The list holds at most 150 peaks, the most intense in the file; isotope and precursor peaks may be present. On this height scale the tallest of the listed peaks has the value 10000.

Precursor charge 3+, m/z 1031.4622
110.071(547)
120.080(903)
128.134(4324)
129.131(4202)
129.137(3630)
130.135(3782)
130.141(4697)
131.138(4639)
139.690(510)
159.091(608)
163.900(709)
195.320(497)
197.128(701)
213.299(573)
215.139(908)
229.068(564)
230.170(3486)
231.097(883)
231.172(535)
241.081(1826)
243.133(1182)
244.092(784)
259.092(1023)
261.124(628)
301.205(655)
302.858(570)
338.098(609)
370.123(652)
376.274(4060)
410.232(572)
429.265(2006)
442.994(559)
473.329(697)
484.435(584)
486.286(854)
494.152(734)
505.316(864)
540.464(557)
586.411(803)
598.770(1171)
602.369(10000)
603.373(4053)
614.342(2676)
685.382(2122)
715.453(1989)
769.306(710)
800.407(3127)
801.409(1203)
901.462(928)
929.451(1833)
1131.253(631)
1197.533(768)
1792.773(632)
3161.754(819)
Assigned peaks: y1 (376.274); y2 (505.316); y3 (602.369); y4 (715.453); b1 (301.205); b2 (429.265); b3 (486.286); b4 (614.342); b5 (685.382); b6 (800.407); b7 (929.451); internal EI-CO (215.139); internal EE-CO (231.097); internal EE-H2O (241.081); internal EI (243.133); internal EN (244.092); internal EE (259.092); tag ion (230.170); reporter (128.134); reporter (129.131); reporter (129.137); reporter (130.135); reporter (130.141); reporter (131.138); tag ion M+1 (231.172); y3 M+1 (603.373); b6 M+1 (801.409)
Hits:
- [+229.1629]-AQGQADES[+79.9663]S[+79.9663]ENEEEEIELIPEK[+229.1629], almost certain
Modified residues: a TMT 6/10/11-plex tag on the N-terminus, phosphorylation on S8, phosphorylation on S9 and a TMT 6/10/11-plex tag on K22 | Calculated monoisotopic mass: 3091.3565 Da | Error: +2.7 ppm | Cleavages seen: 11 of 21 | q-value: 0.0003 | Protein's organism: Homo sapiens | Neutral mass: 3091.365 Da | Stretches of unproven order: S8-L18

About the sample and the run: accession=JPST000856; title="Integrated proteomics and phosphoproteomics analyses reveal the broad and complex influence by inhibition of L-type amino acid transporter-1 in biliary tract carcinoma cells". Organism of origin: Homo sapiens. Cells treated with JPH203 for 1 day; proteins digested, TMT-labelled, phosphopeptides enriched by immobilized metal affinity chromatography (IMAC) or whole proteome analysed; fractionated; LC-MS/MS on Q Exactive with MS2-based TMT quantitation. The sample: strain: KKU-100; material: biliary tract cancer cells; extract: IMAC phosphopeptide enrichment. Cleavage enzyme: trypsin. Data acquired on Q Exactive.